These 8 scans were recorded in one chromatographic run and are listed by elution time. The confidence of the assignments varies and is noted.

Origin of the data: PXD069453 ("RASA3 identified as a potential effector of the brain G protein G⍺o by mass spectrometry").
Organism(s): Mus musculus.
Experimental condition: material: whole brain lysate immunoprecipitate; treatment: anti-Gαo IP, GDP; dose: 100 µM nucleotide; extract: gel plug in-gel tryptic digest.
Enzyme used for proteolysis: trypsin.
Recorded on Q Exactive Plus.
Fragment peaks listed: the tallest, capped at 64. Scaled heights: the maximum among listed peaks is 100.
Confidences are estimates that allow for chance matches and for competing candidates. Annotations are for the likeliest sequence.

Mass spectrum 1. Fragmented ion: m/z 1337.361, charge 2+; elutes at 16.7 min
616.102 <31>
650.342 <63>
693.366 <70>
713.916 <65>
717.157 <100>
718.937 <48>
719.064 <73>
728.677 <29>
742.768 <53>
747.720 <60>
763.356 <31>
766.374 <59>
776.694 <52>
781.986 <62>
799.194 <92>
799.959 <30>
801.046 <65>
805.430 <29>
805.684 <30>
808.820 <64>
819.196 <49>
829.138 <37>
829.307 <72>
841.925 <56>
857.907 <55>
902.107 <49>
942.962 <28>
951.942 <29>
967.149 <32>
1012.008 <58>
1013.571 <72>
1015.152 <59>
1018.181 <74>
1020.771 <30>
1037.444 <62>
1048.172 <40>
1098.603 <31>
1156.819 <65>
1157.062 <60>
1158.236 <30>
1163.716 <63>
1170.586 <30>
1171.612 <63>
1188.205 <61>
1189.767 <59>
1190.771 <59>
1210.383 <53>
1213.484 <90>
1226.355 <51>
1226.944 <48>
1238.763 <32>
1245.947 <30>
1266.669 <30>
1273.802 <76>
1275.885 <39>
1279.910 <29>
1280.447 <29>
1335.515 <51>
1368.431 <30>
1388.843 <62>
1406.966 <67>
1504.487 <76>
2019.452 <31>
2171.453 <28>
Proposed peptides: unidentified

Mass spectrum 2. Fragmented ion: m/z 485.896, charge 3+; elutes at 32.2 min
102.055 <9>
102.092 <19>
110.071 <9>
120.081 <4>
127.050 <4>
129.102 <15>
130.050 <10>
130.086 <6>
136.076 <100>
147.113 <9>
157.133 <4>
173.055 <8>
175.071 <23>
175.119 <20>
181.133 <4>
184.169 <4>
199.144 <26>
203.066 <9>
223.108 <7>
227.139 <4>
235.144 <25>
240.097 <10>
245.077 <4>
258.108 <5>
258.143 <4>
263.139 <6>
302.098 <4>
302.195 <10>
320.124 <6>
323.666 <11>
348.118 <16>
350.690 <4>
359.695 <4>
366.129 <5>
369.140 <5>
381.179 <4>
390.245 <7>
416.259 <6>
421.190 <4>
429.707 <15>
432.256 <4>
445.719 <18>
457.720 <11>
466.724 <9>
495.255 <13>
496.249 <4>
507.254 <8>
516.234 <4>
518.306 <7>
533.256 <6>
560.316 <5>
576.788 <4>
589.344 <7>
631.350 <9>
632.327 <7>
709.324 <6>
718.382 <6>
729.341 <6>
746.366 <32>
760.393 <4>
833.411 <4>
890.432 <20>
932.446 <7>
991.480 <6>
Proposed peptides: unassigned

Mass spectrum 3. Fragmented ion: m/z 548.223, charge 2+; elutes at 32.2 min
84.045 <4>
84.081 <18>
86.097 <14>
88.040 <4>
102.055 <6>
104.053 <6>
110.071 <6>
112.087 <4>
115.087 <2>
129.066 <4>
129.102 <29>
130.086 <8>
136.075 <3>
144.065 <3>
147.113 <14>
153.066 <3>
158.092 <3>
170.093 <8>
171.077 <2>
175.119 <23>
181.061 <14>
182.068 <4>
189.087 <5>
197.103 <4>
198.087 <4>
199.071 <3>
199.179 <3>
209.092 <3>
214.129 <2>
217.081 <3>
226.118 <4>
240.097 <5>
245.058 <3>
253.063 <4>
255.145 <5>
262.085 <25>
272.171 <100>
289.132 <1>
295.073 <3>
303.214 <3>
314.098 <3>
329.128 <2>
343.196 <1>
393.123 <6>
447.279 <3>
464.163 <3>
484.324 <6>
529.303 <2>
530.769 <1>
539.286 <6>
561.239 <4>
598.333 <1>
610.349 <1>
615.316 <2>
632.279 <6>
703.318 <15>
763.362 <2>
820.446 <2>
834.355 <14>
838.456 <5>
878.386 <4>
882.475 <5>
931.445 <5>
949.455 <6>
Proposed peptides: no reliable match

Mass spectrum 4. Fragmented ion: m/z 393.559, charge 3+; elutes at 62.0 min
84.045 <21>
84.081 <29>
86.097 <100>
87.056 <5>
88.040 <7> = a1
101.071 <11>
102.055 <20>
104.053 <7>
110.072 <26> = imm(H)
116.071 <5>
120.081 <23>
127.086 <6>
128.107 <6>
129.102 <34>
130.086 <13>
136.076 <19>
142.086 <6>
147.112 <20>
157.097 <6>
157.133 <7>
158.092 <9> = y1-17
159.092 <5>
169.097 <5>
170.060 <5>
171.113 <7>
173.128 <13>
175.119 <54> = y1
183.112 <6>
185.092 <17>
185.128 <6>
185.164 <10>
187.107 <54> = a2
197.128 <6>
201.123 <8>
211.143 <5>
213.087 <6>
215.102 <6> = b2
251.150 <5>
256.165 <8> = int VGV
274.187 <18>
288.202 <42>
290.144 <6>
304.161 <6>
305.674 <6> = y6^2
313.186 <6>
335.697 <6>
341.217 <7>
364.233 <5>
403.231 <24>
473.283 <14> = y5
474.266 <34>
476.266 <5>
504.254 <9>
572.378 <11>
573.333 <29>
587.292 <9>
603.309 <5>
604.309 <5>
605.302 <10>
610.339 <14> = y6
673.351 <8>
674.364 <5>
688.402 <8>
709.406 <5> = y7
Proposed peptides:
  DVGVVVHGVAAR (prob. 75%)
Likely also present: IVQMTEAEVR [z=3] - y2 = 274.187, b3 = 341.217, y3 = 403.231, y4 = 474.266, y5 = 603.309

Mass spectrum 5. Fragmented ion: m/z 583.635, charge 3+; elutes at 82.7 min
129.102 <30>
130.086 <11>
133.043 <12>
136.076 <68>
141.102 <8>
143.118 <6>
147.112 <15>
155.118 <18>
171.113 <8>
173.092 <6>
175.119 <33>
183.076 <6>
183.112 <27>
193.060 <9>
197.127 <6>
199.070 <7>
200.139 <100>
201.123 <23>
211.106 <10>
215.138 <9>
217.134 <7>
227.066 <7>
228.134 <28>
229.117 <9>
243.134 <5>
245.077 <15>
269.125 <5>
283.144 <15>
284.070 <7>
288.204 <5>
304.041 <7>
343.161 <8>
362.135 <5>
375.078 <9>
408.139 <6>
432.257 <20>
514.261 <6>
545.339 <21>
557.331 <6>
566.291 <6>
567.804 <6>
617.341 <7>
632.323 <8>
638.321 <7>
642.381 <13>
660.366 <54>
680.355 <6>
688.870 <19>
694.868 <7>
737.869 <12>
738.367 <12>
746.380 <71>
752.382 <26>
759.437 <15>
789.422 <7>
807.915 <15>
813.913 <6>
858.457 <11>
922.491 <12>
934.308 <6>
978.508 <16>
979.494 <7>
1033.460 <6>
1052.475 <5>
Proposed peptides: no peptide assigned

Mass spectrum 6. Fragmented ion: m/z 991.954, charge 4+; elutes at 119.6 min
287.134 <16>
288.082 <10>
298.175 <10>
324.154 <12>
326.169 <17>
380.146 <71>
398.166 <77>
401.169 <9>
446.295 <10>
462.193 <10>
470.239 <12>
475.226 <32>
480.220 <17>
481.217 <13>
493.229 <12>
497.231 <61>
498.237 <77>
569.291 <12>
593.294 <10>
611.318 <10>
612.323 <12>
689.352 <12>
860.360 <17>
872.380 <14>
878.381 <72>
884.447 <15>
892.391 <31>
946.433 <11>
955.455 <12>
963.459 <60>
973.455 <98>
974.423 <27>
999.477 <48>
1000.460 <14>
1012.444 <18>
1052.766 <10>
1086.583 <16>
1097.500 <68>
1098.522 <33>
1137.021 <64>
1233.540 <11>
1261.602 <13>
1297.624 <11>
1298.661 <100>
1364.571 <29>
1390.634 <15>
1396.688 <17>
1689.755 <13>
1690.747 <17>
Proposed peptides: no confident match

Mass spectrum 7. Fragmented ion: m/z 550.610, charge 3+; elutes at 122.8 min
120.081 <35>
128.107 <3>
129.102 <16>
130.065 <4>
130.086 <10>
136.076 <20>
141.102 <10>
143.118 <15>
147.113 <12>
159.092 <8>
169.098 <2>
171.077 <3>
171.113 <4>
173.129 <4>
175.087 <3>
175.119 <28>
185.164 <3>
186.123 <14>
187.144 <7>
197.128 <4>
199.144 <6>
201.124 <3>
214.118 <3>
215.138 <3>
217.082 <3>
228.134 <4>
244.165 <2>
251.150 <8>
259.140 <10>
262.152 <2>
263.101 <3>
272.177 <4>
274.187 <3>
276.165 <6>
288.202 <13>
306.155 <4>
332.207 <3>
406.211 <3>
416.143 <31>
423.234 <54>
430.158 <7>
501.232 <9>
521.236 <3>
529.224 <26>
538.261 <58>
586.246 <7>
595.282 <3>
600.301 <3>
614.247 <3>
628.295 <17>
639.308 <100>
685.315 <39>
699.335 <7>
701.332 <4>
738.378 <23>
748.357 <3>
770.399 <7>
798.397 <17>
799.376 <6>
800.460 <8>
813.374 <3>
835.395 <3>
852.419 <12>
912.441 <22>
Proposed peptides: not identified

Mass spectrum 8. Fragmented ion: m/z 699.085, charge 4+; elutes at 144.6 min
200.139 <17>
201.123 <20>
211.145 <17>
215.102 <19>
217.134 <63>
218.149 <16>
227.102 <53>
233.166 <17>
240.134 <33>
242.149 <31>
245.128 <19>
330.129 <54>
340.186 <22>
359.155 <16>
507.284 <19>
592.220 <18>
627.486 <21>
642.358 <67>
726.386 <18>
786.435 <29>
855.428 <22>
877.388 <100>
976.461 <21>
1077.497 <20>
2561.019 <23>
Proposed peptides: not identified